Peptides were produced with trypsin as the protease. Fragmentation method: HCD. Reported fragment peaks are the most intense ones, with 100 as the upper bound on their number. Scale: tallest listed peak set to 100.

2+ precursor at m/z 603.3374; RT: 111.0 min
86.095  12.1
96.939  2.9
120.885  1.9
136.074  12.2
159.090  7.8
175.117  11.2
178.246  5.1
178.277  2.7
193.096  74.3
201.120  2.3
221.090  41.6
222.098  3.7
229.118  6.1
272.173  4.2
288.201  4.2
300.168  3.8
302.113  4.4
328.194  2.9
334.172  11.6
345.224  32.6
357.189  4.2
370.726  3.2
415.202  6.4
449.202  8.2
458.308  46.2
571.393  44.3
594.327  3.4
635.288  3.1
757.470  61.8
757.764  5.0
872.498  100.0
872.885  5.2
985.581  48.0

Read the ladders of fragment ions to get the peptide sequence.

The precursor has m/z 603.3374 and charge 2+, which gives a neutral mass of 1204.660 Da.

Reading from the C-terminal end, the y series starts at water plus a proton (19.018):
y1 175.117: +156.099 = R
y2 288.201: +113.084 = L/I
y3 345.224: +57.023 = G
y4 458.308: +113.084 = L/I
y5 571.393: +113.085 = L/I
y6 757.470: +186.077 = W
y7 872.498: +115.028 = D
y8 985.581: +113.083 = L/I
Gap between the last y ion and the whole peptide (MH+): 220.09 = a gap that may be G + Y (this step gives no order)

Series: b; read from: N-terminus; start: a proton (1.007):
b2 221.090: +220.083 = a gap that may be G + Y (this step gives no order)
b3 334.172: +113.082 = L/I
b4 449.202: +115.030 = D
b5 635.288: +186.086 = W

From these steps alone: <220.083>LDWLLGLR. I and L are not distinguished.

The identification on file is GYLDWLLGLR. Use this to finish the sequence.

GY accounts for the 220.083 gap (calc. 220.085).
The whole peptide comes to 1204.660 Da, against 1204.660 measured.

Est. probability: 99%
Annotated peaks: {"872.498": "y7", "193.096": "a2", "757.470": "y6", "985.581": "y8", "458.308": "y4", "571.393": "y5", "221.090": "b2", "345.224": "y3", "136.074": "Y immonium", "86.095": "L/I immonium", "334.172": "b3", "175.117": "y1", "449.202": "b4", "159.090": "W immonium", "229.118": "int(LD)", "302.113": "int(DW)", "288.201": "y2", "272.173": "int(WL-CO)", "300.168": "int(WL)", "594.327": "precursor-H2O 2+", "370.726": "y6-NH3 2+", "635.288": "b5", "328.194": "y3-NH3"}